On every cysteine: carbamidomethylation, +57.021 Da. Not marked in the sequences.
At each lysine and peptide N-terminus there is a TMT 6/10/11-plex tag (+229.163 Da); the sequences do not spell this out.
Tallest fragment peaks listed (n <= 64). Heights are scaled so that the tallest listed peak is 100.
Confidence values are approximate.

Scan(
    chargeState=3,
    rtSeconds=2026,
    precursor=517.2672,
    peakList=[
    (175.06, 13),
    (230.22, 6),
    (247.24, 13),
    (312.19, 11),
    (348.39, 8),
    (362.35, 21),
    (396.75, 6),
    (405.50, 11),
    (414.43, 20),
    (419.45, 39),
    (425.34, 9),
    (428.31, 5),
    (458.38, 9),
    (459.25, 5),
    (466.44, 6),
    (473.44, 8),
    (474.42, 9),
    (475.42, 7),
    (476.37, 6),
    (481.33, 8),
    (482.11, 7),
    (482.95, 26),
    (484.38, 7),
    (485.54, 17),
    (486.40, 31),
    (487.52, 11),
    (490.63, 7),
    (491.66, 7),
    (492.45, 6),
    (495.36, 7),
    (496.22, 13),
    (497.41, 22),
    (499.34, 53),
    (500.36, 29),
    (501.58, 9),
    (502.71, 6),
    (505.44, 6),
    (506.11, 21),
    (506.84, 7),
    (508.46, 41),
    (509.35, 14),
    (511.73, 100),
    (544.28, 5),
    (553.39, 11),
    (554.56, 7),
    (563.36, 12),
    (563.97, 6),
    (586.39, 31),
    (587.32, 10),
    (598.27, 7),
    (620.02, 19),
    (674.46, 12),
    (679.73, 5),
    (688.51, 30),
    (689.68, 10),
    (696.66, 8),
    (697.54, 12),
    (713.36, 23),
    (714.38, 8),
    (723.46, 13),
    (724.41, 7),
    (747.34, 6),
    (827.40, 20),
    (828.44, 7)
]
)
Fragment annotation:
- 175.06: y1
- 312.19: y2
- 362.35: b4 2+
- 414.43: y6 2+
- 419.45: b5 2+
- 425.34: y3
- 458.38: b2
- 482.95: y7 2+
- 499.34: b6 2+
- 553.39: y4
- 563.36: b7 2+
- 586.39: b3
- 587.32: b3 13C
- 620.02: b8 2+
- 688.51: b9 2+
- 713.36: y5
- 714.38: y5 13C
- 723.46: b4
- 724.41: b4 13C
- 827.40: y6
- 828.44: y6 13C
Rank 1: EVQHNCQLHR (prob. 0.99)
Share of listed intensity explained: 42%; Bond coverage: 8 of 9; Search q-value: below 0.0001; Neutral mass: 1548.780 Da; Residues whose order the peaks leave open: E1-V2

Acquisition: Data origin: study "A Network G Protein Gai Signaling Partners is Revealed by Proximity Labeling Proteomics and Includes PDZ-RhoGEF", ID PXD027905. The sample was sourced from Homo sapiens. Cleaved with trypsin. MS/MS on Orbitrap Fusion, fragmentation by CID. Fragment tolerance: 0.5 m/z.